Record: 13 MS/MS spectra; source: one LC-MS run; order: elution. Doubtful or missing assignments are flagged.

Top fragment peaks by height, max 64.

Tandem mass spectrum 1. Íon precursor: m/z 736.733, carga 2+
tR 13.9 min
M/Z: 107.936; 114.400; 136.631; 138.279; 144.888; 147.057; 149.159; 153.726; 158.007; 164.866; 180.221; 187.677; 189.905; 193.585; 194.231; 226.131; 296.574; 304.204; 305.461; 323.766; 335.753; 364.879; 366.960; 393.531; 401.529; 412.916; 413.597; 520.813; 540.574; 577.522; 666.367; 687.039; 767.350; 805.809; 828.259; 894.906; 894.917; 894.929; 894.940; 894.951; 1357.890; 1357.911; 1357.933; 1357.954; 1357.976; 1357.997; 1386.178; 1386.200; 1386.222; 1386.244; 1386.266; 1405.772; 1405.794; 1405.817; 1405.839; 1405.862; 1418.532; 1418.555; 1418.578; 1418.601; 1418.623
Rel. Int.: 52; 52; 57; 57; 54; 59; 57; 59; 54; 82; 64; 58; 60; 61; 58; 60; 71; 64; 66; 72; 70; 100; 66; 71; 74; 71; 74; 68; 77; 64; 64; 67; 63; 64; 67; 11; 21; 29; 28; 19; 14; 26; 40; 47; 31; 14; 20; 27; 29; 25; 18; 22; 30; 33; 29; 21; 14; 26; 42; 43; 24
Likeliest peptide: no peptide assigned

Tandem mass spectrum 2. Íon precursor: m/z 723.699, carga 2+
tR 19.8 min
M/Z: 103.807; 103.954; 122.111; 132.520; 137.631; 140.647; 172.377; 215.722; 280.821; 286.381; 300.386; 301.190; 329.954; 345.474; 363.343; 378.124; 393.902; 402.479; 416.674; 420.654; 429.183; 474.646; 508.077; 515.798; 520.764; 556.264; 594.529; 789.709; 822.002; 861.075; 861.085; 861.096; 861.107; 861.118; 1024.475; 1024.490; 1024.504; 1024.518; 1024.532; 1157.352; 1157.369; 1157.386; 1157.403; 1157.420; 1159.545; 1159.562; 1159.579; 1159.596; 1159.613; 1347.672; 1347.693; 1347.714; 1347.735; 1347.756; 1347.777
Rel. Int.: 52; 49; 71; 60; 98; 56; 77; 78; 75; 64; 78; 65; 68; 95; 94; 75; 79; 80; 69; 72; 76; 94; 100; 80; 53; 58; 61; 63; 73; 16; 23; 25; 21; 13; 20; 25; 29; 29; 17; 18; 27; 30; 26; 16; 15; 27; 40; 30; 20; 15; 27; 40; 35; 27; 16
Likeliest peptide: none found

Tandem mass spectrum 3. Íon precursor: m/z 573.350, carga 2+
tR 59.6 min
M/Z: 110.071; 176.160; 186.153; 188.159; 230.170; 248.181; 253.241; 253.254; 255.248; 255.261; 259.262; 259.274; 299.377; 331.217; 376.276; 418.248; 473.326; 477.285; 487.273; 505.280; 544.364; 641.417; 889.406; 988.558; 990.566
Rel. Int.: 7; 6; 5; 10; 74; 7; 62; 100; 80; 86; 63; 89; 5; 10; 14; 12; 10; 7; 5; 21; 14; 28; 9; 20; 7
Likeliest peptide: (+229.16)-TSSPPAK(+229.16) (85%)
Modifications: a TMT 6/10/11-plex tag on the N-terminus and a TMT 6/10/11-plex tag on K7
Calculated mass: 1144.6858 Da
Share of listed intensity explained: 25%
Order taken from the database: P5-A6
Annotation:
intact tag 230.170
b1 331.217
y1 376.276
b2 418.248
a3 477.285
b3-H2O 487.273
b3 505.280
y3 544.364
y4 641.417

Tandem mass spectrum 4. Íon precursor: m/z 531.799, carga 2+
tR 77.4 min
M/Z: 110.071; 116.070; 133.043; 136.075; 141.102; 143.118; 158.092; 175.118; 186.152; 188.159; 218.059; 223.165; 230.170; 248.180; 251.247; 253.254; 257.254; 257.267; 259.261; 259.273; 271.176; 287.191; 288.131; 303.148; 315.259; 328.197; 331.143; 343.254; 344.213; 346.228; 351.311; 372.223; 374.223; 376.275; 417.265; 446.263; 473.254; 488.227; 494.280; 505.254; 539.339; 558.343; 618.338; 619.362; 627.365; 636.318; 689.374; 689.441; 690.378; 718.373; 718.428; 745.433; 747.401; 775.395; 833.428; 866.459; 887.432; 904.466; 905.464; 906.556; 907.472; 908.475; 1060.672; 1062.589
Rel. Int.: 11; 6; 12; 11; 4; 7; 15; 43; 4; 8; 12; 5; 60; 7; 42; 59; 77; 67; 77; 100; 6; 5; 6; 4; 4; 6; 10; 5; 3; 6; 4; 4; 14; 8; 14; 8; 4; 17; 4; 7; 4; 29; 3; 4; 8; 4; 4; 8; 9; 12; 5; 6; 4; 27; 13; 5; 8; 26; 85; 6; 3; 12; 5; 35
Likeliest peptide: (+229.16)-GSAIC(+57.02)GLR (98%)
Modifications: a TMT 6/10/11-plex tag on the N-terminus and carbamidomethylation on C5
Calculated mass: 1061.5855 Da
Share of listed intensity explained: 30%
Protein: Vitelline membrane outer layer 1-like protein (AM593_10055, A0A3R5Q3K8)
Order taken from the database: none
Annotation:
immonium C(cam) 133.043
y1-NH3 158.092
y1 175.118
intact tag 230.170
y2-NH3 271.176
b1 287.191
y3-NH3 328.197
a2 346.228
b2 374.223
a3 417.265
y4-NH3 488.227
y4 505.254
b4 558.343
y5 618.338
y6 689.374
a5 690.378
b5 718.373
a6 747.401
b6 775.395
precursor 1062.589

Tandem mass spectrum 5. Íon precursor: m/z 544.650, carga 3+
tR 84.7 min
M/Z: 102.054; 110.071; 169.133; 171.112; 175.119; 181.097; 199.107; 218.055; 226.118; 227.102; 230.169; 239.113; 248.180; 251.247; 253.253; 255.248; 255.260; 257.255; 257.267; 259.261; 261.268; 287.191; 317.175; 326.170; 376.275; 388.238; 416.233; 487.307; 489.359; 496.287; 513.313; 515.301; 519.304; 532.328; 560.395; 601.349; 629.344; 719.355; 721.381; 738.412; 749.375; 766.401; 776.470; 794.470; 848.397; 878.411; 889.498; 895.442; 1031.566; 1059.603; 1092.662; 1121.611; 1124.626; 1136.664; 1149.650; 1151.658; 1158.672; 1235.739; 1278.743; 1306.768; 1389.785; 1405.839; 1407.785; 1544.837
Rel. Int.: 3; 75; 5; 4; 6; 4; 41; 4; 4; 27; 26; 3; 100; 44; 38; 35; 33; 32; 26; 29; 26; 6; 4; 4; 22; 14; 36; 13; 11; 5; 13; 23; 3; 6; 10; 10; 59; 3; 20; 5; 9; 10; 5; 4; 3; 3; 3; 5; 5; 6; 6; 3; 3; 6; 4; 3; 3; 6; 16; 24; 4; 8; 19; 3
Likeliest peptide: unassigned

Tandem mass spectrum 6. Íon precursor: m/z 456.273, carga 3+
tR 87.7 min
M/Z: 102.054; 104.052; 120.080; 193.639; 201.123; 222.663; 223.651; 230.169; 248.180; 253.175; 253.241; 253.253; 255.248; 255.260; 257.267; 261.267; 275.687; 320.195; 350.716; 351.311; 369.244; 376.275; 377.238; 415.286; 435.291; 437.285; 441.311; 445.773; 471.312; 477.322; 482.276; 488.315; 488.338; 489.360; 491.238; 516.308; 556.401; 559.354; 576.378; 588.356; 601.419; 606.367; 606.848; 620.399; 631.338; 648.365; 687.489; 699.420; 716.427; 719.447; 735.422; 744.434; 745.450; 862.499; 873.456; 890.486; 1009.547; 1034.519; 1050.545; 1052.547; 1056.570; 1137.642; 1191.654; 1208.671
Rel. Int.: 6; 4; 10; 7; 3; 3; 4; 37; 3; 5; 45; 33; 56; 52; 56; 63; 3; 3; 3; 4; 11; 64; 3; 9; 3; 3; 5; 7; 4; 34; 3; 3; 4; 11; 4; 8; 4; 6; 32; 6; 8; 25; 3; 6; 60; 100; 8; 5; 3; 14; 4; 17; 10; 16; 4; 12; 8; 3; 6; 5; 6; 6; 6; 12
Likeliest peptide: (+229.16)-RFDIETK(+229.16) (85%)
Modifications: a TMT 6/10/11-plex tag on the N-terminus and a TMT 6/10/11-plex tag on K7
Calculated mass: 1365.8022 Da
Share of listed intensity explained: 41%
Order taken from the database: F2-D3
Annotation:
immonium E 102.054
immonium F 120.080
b1++ 193.639
intact tag 230.169
y1 376.275
y2 477.322
b2-NH3 516.308
y3-H2O 588.356
y3 606.367
b3-NH3 631.338
b3 648.365
y4 719.447
a5 862.499
b5 890.486

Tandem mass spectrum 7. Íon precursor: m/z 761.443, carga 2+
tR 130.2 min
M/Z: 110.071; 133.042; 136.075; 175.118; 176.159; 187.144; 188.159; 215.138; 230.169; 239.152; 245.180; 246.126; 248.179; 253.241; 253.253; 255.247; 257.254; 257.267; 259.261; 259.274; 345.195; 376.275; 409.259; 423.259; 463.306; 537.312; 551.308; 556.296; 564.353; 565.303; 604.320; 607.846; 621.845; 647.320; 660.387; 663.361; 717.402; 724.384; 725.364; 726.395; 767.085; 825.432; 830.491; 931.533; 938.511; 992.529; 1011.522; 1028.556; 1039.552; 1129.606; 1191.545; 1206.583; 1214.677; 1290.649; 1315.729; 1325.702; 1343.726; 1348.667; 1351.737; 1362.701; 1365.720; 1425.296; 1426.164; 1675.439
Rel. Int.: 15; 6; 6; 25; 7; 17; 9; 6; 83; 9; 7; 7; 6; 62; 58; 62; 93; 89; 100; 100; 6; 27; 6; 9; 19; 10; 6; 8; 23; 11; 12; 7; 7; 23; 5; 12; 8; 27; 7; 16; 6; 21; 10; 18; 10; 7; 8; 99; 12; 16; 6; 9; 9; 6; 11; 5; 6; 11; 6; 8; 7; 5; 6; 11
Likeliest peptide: no peptide assigned

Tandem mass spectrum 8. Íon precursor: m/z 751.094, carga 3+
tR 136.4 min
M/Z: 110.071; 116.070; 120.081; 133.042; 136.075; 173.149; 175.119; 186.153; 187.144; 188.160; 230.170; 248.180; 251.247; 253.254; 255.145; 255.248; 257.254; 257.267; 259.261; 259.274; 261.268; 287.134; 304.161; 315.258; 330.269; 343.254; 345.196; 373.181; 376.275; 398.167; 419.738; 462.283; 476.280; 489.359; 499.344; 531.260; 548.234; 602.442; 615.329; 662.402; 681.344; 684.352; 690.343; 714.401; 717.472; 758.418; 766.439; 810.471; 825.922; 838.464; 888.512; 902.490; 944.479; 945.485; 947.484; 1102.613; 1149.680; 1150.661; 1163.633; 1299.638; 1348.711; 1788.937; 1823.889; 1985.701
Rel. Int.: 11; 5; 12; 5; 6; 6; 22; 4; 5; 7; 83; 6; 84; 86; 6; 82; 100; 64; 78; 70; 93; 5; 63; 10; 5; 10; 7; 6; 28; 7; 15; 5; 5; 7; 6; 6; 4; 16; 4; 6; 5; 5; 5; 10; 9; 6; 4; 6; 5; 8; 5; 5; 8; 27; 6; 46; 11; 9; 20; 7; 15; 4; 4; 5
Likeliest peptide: (+229.16)-DGEK(+229.16)VDPSTFDLLK(+229.16) (85%)
Modifications: a TMT 6/10/11-plex tag on the N-terminus, a TMT 6/10/11-plex tag on K4 and a TMT 6/10/11-plex tag on K14
Calculated mass: 2250.2716 Da
Share of listed intensity explained: 18%
Protein: Ribosomal protein S6 kinase (MGAL_10B027742, A0A8B6C8G8)
Order taken from the database: G2-E3, V5-D6, P7-F10
Annotation:
immonium F 120.081
intact tag 230.170
b1 345.196
y1 376.275
y2 489.359
b3 531.260
y3 602.442
y4 717.472
b4 888.512
b6 1102.613
y8 1149.680

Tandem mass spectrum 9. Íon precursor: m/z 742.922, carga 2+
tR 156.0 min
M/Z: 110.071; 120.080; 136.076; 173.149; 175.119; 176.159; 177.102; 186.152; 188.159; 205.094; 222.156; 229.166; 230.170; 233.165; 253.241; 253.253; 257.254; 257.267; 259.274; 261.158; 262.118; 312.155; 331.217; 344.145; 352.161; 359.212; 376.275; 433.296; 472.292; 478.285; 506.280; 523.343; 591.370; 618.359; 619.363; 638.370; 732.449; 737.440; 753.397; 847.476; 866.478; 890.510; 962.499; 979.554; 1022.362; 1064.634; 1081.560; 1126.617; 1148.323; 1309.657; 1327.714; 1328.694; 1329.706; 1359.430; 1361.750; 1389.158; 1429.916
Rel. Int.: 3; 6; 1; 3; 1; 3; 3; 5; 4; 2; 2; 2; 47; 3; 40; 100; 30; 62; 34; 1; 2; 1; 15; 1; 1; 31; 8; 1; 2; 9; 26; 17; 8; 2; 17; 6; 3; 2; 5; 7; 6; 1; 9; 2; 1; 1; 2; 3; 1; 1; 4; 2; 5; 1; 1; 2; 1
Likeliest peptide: (+229.16)-EFIEIM(+15.99)TK(+229.16) (55%)
Annotation:
immonium F 120.080
intact tag 230.170
a1 331.217
b1 359.212
y1 376.275
a2 478.285
b2 506.280
a3 591.370
b3 619.363
y4 737.440
y5 866.478

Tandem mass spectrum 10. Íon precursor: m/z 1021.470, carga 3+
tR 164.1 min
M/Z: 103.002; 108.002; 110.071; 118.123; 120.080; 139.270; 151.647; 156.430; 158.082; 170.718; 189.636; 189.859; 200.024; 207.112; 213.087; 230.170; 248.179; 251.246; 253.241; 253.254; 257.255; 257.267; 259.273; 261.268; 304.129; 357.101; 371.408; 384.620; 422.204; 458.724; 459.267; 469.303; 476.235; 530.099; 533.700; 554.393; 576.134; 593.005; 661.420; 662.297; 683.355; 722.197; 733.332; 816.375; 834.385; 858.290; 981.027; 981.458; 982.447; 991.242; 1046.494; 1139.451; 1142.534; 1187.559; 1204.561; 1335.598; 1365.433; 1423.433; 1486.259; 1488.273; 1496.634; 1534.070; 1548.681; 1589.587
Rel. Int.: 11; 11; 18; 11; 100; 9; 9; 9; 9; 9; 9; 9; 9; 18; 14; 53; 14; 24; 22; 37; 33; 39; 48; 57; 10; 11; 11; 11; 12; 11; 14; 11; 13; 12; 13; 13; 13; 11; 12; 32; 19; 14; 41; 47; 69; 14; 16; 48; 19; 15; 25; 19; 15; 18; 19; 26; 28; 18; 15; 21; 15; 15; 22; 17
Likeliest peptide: (+229.16)-MNGEATFISSFTPDMSASFEHSGNLR (55%)
Annotation:
immonium H 110.071
immonium F 120.080
intact tag 230.170
y4 459.267
y6 683.355
b6-NH3 816.375
y9 1046.494
y11 1204.561
y12 1335.598

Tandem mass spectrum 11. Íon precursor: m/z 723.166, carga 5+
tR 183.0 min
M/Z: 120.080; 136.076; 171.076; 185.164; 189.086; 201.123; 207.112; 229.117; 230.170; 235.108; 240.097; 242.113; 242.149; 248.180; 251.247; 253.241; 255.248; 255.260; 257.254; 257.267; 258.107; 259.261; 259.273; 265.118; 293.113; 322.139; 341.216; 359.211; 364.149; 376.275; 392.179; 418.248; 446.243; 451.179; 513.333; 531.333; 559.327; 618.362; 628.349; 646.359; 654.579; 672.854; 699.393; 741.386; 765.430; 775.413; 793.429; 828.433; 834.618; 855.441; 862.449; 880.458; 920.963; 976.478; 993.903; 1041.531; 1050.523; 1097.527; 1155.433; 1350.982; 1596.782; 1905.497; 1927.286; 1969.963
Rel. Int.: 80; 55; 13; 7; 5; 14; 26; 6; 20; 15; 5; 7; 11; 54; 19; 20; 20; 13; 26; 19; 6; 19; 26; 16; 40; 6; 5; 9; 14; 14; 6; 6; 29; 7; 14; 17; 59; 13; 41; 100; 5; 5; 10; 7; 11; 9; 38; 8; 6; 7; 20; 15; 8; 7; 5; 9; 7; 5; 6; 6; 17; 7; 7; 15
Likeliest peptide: no peptide assigned

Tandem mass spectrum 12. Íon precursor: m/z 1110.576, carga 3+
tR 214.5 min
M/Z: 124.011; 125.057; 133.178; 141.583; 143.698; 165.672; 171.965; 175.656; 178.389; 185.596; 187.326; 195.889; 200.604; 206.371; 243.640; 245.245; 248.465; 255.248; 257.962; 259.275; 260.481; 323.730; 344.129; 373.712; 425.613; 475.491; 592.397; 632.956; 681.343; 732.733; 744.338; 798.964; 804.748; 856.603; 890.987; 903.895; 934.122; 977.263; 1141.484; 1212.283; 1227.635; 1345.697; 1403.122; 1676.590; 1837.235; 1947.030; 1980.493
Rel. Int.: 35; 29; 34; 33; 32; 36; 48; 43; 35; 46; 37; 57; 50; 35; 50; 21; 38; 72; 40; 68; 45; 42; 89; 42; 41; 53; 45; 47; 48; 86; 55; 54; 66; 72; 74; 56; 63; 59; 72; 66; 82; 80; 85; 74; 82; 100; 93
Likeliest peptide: (+229.16)-M(+15.99)FTQHAQK(+229.16)ENQRINHIMQQSETR (60%)
Annotation: no ion series assigned

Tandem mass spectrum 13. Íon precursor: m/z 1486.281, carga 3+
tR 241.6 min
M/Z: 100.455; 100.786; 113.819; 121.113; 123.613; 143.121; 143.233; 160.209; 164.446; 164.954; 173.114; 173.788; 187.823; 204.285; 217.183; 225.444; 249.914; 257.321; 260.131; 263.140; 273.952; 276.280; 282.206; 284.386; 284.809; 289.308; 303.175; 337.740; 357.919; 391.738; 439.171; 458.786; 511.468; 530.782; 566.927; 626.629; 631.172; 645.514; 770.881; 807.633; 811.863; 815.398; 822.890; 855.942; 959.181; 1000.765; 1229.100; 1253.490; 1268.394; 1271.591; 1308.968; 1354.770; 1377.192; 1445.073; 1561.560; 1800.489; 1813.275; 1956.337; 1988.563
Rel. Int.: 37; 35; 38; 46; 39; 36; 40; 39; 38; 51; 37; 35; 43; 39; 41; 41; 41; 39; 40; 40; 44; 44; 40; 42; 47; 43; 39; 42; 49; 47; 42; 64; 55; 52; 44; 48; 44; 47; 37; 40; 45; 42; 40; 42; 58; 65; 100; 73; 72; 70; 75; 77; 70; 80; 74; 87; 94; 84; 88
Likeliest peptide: (+229.16)-PC(+57.02)ITGISC(+57.02)HLEC(+57.02)SSHGSC(+57.02)DTDGNC(+57.02)EC(+57.02)NYYGLYEGVR (60%)
Annotation: no ion series assigned

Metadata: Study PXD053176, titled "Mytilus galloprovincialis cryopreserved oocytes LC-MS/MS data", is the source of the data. Origin (species): Mytilus galloprovincialis. Experimental condition: material: oocytes; multiplexed conditions: seawater control, DMSO 1.5 M, ethylene glycol 1.5 M, each cryoprotectant with flash freezing or monitored slow freezing; fraction: 5. Peptides were generated by digestion with trypsin. Recorded on LTQ Orbitrap Elite.